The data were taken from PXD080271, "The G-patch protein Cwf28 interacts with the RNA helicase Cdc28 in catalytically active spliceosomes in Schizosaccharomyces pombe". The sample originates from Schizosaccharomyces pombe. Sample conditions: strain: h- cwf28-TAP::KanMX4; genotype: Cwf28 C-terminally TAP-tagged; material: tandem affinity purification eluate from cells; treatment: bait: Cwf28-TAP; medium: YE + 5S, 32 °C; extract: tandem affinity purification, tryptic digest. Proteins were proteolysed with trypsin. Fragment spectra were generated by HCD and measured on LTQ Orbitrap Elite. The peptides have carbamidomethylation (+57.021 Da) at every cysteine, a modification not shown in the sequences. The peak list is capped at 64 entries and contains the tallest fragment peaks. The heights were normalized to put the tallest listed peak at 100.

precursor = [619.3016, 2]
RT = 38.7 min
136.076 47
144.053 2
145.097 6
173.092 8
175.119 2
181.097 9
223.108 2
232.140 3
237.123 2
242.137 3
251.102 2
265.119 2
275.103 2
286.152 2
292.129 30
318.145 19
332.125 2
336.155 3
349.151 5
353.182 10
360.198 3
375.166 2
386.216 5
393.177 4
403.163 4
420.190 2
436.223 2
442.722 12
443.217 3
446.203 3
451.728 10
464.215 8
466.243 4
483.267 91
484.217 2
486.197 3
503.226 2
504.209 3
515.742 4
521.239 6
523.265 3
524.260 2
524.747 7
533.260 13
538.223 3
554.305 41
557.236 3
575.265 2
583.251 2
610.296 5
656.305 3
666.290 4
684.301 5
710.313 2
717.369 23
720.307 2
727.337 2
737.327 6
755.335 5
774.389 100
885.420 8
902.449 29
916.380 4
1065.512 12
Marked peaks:
| m/z | ion |
|---|---|
| 175.119 | y1 |
| 386.216 | y3 |
| 483.267 | y4 |
| 554.305 | y5 |
| 717.369 | y6 |
| 774.389 | y7 |
| 902.449 | y8 |
| 451.728 | y8++ |
| 1065.512 | y9 |
| 533.260 | y9++ |
| 173.092 | b2 |
| 336.155 | b3 |
| 464.215 | b4 |
| 521.239 | b5 |
| 684.301 | b6 |
| 755.335 | b7 |
| 466.243 | y4-NH3 |
| 885.420 | y8-NH3 |
| 443.217 | y8-NH3++ |
| 524.747 | y9-NH3++ |
| 575.265 | y10-NH3++ |
| 318.145 | b3-H2O |
| 446.203 | b4-H2O |
| 503.226 | b5-H2O |
| 504.209 | b5-NH3 |
| 666.290 | b6-H2O |
| 737.327 | b7-H2O |
| 145.097 | a2 |
| 436.223 | a4 |
| 656.305 | a6 |
| 727.337 | a7 |
| 610.296 | precursor-H2O++ |
| 237.123 | internal TY-CO |
| 265.119 | internal TY |
| 292.129 | internal YQ |
| 349.151 | internal YQG |
| 375.166 | internal TYQ-H2O |
| 393.177 | internal TYQ |
| 420.190 | internal QGYA |
| 136.076 | immonium Y |
Matches:
1. ATYQGYAPPNR: 99%
Molecular formula: C55H80N16O17 | Calculated mass: 1236.5887 Da | Error: -0.1 ppm | Cleavages seen: 8 of 10 | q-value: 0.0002 | Protein: Pre-mRNA-splicing factor cwf26 (cwf26, O94417) | Location: 252-262 | Species: Schizosaccharomyces pombe